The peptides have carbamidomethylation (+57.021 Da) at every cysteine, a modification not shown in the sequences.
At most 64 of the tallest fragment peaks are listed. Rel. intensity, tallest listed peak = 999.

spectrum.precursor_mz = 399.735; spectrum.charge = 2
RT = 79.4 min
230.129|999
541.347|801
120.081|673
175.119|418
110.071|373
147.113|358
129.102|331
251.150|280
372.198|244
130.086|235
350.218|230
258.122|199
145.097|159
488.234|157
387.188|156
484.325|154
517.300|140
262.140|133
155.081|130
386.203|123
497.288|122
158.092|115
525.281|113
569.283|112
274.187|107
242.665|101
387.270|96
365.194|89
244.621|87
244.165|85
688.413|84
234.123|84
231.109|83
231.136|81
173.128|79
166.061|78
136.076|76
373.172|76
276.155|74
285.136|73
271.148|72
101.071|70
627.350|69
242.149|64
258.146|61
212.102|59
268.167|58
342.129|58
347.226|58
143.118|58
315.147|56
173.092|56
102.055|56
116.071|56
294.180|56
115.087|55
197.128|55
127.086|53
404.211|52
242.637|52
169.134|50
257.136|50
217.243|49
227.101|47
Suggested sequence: GPAWIVR
Assignment confidence: 45%
Observed mass: 797.455 Da
Annotation:
230.129|999 ?
541.347|801 ?
120.081|673 ?
175.119|418 y1
110.071|373 ?
147.113|358 ?
129.102|331 ?
251.150|280 ?
372.198|244 ?
130.086|235 ?
350.218|230 ?
258.122|199 ?
145.097|159 ?
488.234|157 ?
387.188|156 ?
484.325|154 ?
517.300|140 ?
262.140|133 ?
155.081|130 b2
386.203|123 ?
497.288|122 a5
158.092|115 y1-NH3
525.281|113 b5
569.283|112 ?
274.187|107 y2
242.665|101 ?
387.270|96 y3
365.194|89 ?
244.621|87 ?
244.165|85 ?
688.413|84 ?
234.123|84 ?
231.109|83 ?
231.136|81 ?
173.128|79 ?
166.061|78 ?
136.076|76 ?
373.172|76 ?
276.155|74 ?
285.136|73 ?
271.148|72 ?
101.071|70 ?
627.350|69 ?
242.149|64 ?
258.146|61 ?
212.102|59 ?
268.167|58 ?
342.129|58 ?
347.226|58 ?
143.118|58 ?
315.147|56 ?
173.092|56 ?
102.055|56 ?
116.071|56 ?
294.180|56 ?
115.087|55 ?
197.128|55 ?
127.086|53 a2
404.211|52 ?
242.637|52 ?
169.134|50 ?
257.136|50 ?
217.243|49 ?
227.101|47 ?

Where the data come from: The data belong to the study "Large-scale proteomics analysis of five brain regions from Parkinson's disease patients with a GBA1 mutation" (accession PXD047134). Species: Homo sapiens. The sample: material: brain tissue; clinical group: idiopathic Parkinson's disease. Protein digestion was performed with trypsin. Instrument and fragmentation method: Q Exactive HF, HCD.